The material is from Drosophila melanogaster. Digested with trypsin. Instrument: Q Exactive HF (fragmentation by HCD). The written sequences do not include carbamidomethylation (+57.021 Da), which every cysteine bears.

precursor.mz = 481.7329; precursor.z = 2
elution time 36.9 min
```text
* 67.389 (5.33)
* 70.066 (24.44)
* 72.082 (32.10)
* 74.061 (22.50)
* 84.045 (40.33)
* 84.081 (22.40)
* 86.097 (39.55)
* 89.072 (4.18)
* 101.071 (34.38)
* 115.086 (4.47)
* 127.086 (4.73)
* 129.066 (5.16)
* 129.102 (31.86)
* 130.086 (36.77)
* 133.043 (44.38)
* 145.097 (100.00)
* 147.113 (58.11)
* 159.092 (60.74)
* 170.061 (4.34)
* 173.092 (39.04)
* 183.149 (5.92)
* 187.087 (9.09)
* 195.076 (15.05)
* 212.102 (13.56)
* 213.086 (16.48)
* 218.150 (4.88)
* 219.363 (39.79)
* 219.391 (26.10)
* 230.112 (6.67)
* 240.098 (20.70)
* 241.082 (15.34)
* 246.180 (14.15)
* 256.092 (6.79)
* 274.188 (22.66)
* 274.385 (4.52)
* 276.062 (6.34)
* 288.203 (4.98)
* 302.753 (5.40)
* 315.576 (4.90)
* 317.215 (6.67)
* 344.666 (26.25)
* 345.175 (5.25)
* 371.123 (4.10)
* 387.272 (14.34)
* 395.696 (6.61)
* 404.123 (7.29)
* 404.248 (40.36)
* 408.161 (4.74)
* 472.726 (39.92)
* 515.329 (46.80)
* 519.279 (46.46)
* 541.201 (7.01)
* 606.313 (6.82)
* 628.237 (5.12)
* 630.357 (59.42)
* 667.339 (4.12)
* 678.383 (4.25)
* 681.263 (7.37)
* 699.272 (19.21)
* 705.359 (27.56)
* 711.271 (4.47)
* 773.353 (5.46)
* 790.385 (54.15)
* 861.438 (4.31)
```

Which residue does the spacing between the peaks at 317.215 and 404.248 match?
The residue mass of serine (S) is 87.032, which matches the gap of 87.033.

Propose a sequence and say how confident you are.
QEWDSAVK - 99%

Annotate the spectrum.
159.092 immonium W | 147.113 y1 | 519.279 y5 | 404.248 y4 | 84.045 immonium E-H2O | 472.726 prec-H2O++ | 130.086 y1-NH3 | 101.071 a1 | 72.082 immonium V | 129.102 y1-H2O | 705.359 y6 | 344.666 y6-NH3++ | 84.081 immonium K-NH3 | 240.098 b2-H2O | 699.272 b6-H2O | 241.082 b2-NH3 | 246.180 y2 | 541.201 b4-H2O | 317.215 y3 | 230.112 a2 | 628.237 b5-H2O